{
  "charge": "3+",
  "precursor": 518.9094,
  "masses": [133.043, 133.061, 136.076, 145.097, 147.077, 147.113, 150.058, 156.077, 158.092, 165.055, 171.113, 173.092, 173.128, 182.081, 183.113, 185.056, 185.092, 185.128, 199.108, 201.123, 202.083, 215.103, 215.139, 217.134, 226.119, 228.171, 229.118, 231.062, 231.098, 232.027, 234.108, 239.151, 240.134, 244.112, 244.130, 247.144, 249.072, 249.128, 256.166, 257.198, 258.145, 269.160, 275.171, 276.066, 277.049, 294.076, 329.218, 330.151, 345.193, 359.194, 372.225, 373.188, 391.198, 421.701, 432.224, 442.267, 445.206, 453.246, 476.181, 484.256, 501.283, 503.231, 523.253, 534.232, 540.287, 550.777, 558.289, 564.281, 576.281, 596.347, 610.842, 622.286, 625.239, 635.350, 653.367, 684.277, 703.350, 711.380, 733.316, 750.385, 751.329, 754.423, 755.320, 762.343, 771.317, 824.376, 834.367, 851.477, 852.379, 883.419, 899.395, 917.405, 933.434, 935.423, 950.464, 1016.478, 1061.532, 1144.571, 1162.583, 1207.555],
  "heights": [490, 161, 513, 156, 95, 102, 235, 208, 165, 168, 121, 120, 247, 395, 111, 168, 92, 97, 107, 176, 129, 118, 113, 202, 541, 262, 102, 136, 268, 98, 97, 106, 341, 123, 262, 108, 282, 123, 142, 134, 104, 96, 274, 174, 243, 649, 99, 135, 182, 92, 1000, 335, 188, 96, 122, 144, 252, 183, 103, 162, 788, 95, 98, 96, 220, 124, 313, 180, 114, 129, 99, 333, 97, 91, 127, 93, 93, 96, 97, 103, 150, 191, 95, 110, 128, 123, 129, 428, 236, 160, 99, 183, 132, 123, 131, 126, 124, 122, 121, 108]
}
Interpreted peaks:
y2 +C(cam)D	294.076
y5 +KTV	622.286
y6 +E	751.329
y7 +T	852.379
b2 +VK	228.171
b4 +VD	442.267
b6 +C(cam)T	703.350
b8 +TE	933.434
b9 +K	1061.532
b10 +T	1162.583
y2-18	276.066
y4-18	476.181
y6-18	733.316
y7-18	834.367
y8-18	935.423
b10-18	1144.571
immonium C(cam)	133.043
Sequence: VKVDC(cam)TTEKTVC(cam)D
Estimated confidence: confident
Chemical formula: C62H107N17O25S2
Calculated mass: 1553.7065 Da
Intensity explained: 19%
Bond coverage: 8 of 12
Observed mass: 1553.706 Da
Termini: one end was not made by the enzyme
Order taken from the database: V1-K2, V3-D4, C5-T6, C12-D13

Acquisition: Sample origin: Caenorhabditis elegans. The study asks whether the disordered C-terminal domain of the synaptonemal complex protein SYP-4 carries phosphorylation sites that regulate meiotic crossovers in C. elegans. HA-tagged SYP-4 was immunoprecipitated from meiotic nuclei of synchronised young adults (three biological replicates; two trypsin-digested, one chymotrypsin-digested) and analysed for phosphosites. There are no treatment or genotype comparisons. Recorded for this sample: strain: syp-4::ha(ie29); gfp::cosa-1(meIs8); genotype: HA-tagged SYP-4, GFP-tagged COSA-1; material: meiotic nuclei from germline; time: young adult (48 hours after L1); medium: peptone-enriched nematode growth medium with E. coli OP50; treatment: bait: anti-HA antibody (SYP-4::HA); extract: anti-HA immunoprecipitation, in-gel digestion. Digested with chymotrypsin.